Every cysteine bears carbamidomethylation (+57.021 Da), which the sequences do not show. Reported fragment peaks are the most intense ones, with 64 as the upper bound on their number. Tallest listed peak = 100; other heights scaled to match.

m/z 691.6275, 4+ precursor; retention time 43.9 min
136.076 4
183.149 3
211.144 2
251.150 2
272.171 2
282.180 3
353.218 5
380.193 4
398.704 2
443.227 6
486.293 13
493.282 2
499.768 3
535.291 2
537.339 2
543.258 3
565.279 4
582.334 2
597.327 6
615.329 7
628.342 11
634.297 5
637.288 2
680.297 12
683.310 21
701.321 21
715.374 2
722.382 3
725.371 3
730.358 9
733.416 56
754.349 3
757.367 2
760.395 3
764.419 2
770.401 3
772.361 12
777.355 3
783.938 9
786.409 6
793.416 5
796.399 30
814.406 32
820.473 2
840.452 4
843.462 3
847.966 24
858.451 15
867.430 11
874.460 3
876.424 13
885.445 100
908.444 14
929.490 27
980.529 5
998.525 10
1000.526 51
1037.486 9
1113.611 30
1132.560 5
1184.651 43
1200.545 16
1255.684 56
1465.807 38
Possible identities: no confident match

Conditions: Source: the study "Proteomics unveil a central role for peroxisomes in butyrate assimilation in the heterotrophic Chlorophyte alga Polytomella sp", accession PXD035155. This one is from Polytomella sp. SAG 198.80. The study asks which metabolic pathways let the non-photosynthetic green alga Polytomella sp. assimilate butyrate, a volatile fatty acid found in dark fermentation effluents. Cells were grown on acetate or butyrate at 1 gC/L, sampled in exponential phase and compared by label-free quantitative proteomics, with three biological replicates per carbon source. Conditions of this sample: strain: SAG 198.80; material: cells; medium: HBP medium with butyrate (1 gC/L); time: exponential growth phase. Cleaved with trypsin. The spectra were recorded on Q Exactive HF.